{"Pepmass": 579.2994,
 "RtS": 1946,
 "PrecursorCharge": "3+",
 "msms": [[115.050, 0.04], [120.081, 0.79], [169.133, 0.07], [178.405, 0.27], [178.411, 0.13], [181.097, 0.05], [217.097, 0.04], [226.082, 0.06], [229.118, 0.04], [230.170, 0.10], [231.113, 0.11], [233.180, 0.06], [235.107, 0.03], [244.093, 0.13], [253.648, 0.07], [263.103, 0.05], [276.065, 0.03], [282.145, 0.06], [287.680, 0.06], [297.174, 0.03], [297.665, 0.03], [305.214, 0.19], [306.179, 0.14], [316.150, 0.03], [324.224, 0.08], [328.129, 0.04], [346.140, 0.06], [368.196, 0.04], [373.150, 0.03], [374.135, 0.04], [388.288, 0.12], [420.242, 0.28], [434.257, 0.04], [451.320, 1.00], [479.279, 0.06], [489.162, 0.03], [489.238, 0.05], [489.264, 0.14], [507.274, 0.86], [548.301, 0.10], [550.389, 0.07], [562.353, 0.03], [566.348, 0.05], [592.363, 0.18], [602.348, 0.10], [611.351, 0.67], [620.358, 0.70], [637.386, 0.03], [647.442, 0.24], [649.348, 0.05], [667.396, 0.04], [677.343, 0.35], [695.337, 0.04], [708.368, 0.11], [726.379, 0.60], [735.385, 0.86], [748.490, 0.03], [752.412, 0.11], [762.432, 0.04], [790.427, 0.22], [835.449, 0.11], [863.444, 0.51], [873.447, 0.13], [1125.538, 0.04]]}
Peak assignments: y1 (451.320), y2 (611.351), y2^2 (306.179), y3 (726.379), y4 (873.447), b1 (420.242), b2 (507.274), b3 (620.358), b4 (735.385), b5 (863.444), b7 (1125.538), y2-NH3^2 (297.665), y3-H2O (708.368), b2-H2O (489.264), b3-H2O (602.348), a2 (479.279), a3 (592.363), a5 (835.449), int. LD (229.118), int. FD-CO (235.107), int. DQ (244.093), int. FD (263.103), int. DC[+57.0215] (276.065), int. SLD (316.150), imm(F) (120.081), whole tag (305.214)
Peptide call: [+304.2071]-DSLDQFDC[+57.0215]K[+304.2071]
Estimated confidence: 0.99
Modified residues: a TMTpro tag on the N-terminus, carbamidomethylation on C8 and a TMTpro tag on K9
Calculated monoisotopic mass: 1734.8744 Da
Cleavages seen: 8 of 8
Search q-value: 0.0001
Source protein: Exportin-5 (XPO5, Q9HAV4)
Position in protein: 1124-1132
Organism: Homo sapiens
Neutral mass: 1734.876 Da
Stretches of unproven order: none

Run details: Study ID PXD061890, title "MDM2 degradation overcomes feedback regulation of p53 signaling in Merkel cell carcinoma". Biological source: Homo sapiens. Proteolysis: trypsin. Fragmentation was carried out by HCD, with Orbitrap Fusion Lumos as the instrument.